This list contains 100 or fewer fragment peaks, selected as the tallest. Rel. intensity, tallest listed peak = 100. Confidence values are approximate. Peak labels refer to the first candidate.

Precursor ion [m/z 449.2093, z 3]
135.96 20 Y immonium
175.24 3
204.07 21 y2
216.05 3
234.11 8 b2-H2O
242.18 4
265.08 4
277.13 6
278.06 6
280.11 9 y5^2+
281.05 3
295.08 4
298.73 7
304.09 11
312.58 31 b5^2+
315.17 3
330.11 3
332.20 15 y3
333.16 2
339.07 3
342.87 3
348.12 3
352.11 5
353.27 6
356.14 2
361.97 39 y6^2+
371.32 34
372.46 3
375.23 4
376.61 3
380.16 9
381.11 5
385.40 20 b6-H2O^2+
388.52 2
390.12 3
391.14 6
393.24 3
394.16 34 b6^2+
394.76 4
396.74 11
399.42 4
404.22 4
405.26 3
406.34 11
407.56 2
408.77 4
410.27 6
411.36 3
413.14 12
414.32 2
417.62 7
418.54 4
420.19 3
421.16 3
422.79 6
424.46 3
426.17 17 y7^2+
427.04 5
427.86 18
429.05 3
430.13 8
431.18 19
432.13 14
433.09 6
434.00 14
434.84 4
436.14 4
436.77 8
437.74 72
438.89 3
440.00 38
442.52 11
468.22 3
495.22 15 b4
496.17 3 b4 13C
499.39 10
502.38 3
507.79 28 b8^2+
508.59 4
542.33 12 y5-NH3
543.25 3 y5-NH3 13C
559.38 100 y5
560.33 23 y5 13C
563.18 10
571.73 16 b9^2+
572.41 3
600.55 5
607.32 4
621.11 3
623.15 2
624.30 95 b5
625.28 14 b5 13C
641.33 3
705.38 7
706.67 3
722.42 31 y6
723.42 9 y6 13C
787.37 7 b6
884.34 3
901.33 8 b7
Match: [Carbamidomethyl]-HGENEYNLQGK
How sure: unlikely, 35%
Close rivals: H[Carbamidomethyl]GENEYNLQGK, unlikely, 35%; HGE[Carbamidomethyl]NEYNLQGK, unlikely, 5%; another sequence or form, unlikely, 25%
Positional isomers that this scan does not fully resolve.

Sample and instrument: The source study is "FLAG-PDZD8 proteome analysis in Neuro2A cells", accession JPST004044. The sample was sourced from Mus musculus. Conditions of this sample: strain: Neuro2A; material: cells; extract: FLAG immunoprecipitate. Digestion was done with trypsin. Mass spectrometer used: LTQ Orbitrap. The fragment scans are low resolution (about ±0.5 m/z).